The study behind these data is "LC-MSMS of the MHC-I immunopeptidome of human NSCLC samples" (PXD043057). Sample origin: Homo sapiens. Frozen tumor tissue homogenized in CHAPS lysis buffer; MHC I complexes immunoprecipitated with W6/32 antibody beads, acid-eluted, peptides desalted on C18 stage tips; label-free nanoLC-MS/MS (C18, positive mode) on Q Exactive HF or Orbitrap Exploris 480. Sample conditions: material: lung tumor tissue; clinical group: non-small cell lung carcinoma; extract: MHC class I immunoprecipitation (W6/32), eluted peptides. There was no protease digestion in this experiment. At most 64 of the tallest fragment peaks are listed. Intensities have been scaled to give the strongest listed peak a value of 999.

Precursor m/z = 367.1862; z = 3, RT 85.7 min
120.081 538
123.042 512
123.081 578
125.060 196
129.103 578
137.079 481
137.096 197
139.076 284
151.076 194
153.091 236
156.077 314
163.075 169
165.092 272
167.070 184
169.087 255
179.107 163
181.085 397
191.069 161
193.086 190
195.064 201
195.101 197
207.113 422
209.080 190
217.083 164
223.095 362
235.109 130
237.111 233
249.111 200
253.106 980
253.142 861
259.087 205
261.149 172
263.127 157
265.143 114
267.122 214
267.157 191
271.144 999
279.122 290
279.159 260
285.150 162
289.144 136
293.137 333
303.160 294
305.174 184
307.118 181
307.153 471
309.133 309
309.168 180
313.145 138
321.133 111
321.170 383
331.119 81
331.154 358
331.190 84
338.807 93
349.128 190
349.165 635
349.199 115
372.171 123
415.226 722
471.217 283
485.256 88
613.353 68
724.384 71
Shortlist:
#1 DEIEKILCH [90%]
Mods: none | Calculated monoisotopic mass: 1098.5379 Da | Precursor mass error: -1.1 ppm | Bonds covered: 5 of 8 | From protein: Actin-related protein 2/3 complex subunit 4 (ARPC4, P59998) | Location: 80-88 | Taxon: Homo sapiens | Precursor neutral mass: 1098.537 Da | Stretches of unproven order: D1-E4
Labelled peaks: 156.08 -> y1 | 217.08 -> a2 | 259.09 -> y2 | 372.17 -> y3 | 485.26 -> y4 | 613.35 -> y5 | 724.38 -> y6-H2O